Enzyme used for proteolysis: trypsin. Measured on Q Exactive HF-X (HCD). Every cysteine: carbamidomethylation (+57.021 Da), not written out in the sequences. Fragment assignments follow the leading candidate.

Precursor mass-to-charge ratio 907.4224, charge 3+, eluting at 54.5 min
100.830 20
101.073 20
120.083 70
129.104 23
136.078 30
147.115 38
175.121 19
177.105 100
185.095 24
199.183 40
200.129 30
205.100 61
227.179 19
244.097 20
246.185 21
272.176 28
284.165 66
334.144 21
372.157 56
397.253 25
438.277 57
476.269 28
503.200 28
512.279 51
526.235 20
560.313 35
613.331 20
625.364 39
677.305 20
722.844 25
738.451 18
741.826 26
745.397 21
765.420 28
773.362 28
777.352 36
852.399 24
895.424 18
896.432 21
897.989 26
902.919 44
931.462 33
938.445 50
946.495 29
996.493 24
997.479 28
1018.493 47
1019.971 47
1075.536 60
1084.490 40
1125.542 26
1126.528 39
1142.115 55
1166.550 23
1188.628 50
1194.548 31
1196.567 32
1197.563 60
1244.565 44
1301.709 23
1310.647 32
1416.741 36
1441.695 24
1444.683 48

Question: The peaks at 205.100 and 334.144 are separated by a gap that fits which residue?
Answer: The gap is 129.044, which matches glutamate (E), residue mass 129.043.

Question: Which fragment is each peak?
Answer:
F immonium	120.083
Y immonium	136.078
y(1)	175.121
a(2)	177.105
b(2)	205.100
y(2)	272.176
b(3)	334.144
y(4)	476.269
y(5)	613.331
y(12)++	722.844
y(6)	773.362
y(14)++	852.399
y(15)++	902.919
y(16)++	938.445
y(8)-H2O	997.479
y(17)++	1019.971
y(10)	1244.565
y(12)	1444.683

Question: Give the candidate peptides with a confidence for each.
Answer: {"GFEGYKYATCVSINDEICHGFPR": "99%"}
Probable co-eluting peptide: NEQMLAETFDEELSR (2+), giving b(2) 244.097, b(3) 372.157, b(4) 503.200, y(7) 895.424, y(10) 1196.567